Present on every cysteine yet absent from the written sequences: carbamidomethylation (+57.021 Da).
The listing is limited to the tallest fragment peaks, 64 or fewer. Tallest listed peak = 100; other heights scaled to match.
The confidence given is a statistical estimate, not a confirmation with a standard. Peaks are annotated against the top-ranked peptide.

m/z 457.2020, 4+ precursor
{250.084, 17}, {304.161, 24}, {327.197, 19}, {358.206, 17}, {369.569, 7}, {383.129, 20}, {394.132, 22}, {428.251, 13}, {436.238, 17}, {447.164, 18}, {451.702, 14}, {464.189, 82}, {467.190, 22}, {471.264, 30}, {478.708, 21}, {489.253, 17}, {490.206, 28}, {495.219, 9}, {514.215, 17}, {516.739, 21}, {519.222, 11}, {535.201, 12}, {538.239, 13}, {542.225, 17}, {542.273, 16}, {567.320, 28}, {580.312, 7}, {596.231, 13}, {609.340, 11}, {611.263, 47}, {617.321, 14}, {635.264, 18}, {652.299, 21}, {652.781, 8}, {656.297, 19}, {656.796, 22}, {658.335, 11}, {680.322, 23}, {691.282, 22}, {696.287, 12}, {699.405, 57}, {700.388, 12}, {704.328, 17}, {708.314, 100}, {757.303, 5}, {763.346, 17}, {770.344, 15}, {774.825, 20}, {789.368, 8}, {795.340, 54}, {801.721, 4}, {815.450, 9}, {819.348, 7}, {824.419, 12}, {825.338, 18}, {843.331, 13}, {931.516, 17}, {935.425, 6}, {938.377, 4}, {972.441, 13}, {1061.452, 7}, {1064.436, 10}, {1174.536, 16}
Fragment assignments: y2 = 304.16, y3-NH3 = 447.16, y3 = 464.19, y4 = 611.26, b6-NH3 = 635.26, y10^2 = 656.30, y10^2 iso1 = 656.80, y5-NH3 = 691.28, y5 = 708.31, y6 = 795.34, y8 = 1061.45, y9 = 1174.54
Leading candidate: NQSGQHLEHSPFCER
Match confidence: probable, 90%
PTMs: only the fixed ones
Elemental formula: C75H112N26O26S
Calculated mass: 1824.7962 Da
Precursor error: -9.5 ppm
Matched intensity: 35%
Backbone bonds with an ion: 8 of 14
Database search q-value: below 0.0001
Precursor neutral mass: 1824.779 Da

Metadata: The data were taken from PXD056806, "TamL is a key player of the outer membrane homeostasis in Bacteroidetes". Biological source: Flavobacterium johnsoniae. Sample conditions: medium: CYE medium. Enzyme used for proteolysis: trypsin. The instrument was timsTOF Pro.